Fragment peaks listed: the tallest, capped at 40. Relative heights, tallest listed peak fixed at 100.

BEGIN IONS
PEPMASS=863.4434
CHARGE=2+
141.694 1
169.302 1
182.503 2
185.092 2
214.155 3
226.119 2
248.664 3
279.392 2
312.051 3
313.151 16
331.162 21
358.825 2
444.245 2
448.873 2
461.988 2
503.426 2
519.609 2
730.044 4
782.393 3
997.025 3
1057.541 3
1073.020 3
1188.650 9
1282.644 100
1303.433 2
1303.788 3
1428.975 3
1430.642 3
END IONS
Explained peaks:
ion	m/z
b2-H2O	185.092
internal PQ	226.119
b3-H2O	313.151
b3	331.162
b4	444.245
y9	1057.541
y11	1282.644
Candidate: TTQIPQYLYEGGISR (possible)

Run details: The specimen is from Mus musculus. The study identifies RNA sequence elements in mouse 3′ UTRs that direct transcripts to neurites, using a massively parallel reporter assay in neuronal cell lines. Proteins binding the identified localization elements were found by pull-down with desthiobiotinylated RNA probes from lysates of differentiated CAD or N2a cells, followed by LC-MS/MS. Recorded for this sample: material: RNA pull-down eluate from differentiated neuronal cell lysate; extract: desthiobiotinylated RNA affinity purification. Enzyme: trypsin. The experiment used Q Exactive HF as its mass spectrometer. The software merged each recognised isotope cluster into one peak at charge 1.